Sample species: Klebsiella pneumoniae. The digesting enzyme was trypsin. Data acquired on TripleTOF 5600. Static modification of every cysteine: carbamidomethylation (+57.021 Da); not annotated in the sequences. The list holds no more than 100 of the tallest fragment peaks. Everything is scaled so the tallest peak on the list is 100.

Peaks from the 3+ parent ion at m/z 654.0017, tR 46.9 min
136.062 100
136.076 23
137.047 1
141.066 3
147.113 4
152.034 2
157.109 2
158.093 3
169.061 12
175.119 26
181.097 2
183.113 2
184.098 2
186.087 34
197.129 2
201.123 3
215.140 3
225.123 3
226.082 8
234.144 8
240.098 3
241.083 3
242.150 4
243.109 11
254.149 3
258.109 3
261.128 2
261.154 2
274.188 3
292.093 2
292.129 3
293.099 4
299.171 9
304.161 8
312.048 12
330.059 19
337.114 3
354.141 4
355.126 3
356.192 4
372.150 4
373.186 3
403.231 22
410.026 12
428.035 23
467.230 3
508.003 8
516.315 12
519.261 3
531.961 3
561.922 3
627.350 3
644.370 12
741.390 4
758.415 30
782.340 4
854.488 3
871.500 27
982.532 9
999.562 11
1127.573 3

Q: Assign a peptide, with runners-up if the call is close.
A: GQIQENQYQLNQIVER
Confidence: firm

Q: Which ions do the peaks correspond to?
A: b2 at 186.09; y6 at 758.42; y7 at 871.50; y1 at 175.12; Imm-Y at 136.08; y3 at 403.23; y4 at 516.32; y5 at 644.37; b2-NH3 at 169.06; int(NQ) at 243.11; y8 at 999.56; y8-NH3 at 982.53; b3 at 299.17; y2 at 304.16; int(QEN-H2O) at 354.14; int(QLN) at 356.19; y6-NH3 at 741.39; int(QI) at 242.15; int(QEN) at 372.15; int(QY) at 292.13; int(QE-H2O) at 240.10; y5-NH3 at 627.35; int(QE) at 258.11; a2 at 158.09; y1-H2O at 157.11

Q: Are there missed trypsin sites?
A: No, none.

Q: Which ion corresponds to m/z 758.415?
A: Assignment for m/z 758.415: y6, i.e. the last 6 residues (NQIVER), charge 1+.